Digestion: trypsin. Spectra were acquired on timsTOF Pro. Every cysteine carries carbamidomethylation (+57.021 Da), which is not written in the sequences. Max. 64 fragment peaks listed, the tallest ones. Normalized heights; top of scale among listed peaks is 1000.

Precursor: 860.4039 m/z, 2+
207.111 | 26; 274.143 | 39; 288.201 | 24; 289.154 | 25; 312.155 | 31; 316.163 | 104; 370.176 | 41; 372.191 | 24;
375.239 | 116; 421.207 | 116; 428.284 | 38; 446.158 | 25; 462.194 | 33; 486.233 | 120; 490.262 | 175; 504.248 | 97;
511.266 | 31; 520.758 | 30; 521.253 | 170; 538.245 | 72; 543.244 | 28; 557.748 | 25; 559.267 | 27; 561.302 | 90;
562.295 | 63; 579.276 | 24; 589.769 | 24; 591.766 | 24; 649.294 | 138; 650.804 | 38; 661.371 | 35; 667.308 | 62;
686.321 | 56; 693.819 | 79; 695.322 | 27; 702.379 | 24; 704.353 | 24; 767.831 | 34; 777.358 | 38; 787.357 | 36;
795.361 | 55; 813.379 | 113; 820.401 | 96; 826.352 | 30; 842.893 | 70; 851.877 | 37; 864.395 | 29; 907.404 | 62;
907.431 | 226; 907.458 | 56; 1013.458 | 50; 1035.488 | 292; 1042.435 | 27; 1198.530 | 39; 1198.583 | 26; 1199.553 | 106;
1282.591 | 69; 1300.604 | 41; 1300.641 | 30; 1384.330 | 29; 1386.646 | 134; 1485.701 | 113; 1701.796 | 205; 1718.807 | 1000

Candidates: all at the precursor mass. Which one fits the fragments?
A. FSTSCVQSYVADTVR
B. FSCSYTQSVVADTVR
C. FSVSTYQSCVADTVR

It's C: FSVSTYQSCVADTVR.

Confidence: near certain
What each peak is:
  375.239 y3
  490.262 y4
  561.302 y5
  820.401 y7
  907.431 y8
  1035.488 y9
  1386.646 y12
  693.819 y12++
  1485.701 y13
  421.207 b4
  813.379 b7
  1282.591 y11-NH3
  316.163 b3-H2O
  504.248 b5-H2O
  667.308 b6-H2O
  795.361 b7-H2O
  1042.435 b9-H2O
  207.111 a2